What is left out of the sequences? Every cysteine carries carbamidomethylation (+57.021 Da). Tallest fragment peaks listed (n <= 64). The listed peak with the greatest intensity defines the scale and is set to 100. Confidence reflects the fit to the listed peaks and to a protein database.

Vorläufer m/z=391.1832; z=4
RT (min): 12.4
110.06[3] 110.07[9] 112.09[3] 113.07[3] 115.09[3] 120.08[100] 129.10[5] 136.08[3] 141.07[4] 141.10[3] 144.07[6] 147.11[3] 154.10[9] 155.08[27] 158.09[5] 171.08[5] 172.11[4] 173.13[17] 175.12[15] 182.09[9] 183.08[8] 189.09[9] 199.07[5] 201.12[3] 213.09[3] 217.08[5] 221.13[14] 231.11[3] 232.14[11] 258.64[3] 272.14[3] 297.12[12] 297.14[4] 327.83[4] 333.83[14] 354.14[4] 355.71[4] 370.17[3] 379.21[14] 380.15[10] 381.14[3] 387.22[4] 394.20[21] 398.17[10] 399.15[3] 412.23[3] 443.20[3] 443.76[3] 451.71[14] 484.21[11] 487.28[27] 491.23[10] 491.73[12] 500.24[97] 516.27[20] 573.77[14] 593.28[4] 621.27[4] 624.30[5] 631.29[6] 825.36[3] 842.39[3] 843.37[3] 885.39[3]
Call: QADTFPDRDHFGR - 0.99
Monoisotopic mass: 1560.7070 Da
Precursor error: -2.1 ppm
Bonds covered: 10 of 12
Protein's organism: Mus musculus
Neutral mass: 1560.704 Da
Order not shown by the fragments: Q1-D3
Fragment matches:
110.06[3][none] 110.07[9][immonium H] 112.09[3][immonium R-NH3] 113.07[3][none] 115.09[3][none] 120.08[100][immonium F] 129.10[5][none] 136.08[3][none] 141.07[4][none] 141.10[3][none] 144.07[6][none] 147.11[3][none] 154.10[9][none] 155.08[27][none] 158.09[5][y1-NH3] 171.08[5][none] 172.11[4][a2] 173.13[17][none] 175.12[15][y1] 182.09[9][b2-H2O] 183.08[8][b2-NH3] 189.09[9][DT-CO internal] 199.07[5][DT-H2O internal] 201.12[3][none] 213.09[3][PD internal] 217.08[5][DT internal] 221.13[14][none] 231.11[3][none] 232.14[11][y2] 258.64[3][y4^2+] 272.14[3][DR internal] 297.12[12][b3-H2O] 297.14[4][none] 327.83[4][none] 333.83[14][y8^3+] 354.14[4][none] 355.71[4][none] 370.17[3][none] 379.21[14][y3] 380.15[10][none] 381.14[3][none] 387.22[4][none] 394.20[21][y6^2+] 398.17[10][b4-H2O] 399.15[3][b4-NH3] 412.23[3][none] 443.20[3][y7-NH3^2+] 443.76[3][none] 451.71[14][y7^2+] 484.21[11][PDRD internal] 487.28[27][none] 491.23[10][y8-H2O^2+] 491.73[12][y8-NH3^2+] 500.24[97][y8^2+] 516.27[20][y4] 573.77[14][y9^2+] 593.28[4][none] 621.27[4][PDRDH internal] 624.30[5][y10^2+] 631.29[6][y5] 825.36[3][none] 842.39[3][none] 843.37[3][none] 885.39[3][y7-NH3]

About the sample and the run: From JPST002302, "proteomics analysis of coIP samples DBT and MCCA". Source organism: Mus musculus. Sample details: treatment: anti-MCCA antibody pull-down. Peptides were produced with trypsin as the protease. Instrument: Q Exactive (fragmentation by HCD).